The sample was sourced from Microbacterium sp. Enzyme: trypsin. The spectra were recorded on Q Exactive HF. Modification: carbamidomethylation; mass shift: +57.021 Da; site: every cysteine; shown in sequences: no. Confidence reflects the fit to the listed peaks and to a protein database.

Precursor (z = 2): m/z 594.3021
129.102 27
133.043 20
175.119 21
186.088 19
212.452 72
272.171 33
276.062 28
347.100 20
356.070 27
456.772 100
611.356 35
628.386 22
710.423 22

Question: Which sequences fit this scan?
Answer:
- CDANVSLRPR	almost certain

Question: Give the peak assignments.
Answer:
456.77 y8++
611.36 y5-NH3
272.17 y2
276.06 b2
710.42 y6-NH3
628.39 y5
175.12 y1
347.10 b3
133.04 a1
186.09 AN internal

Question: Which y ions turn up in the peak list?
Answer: y1, y2, y5 and y8.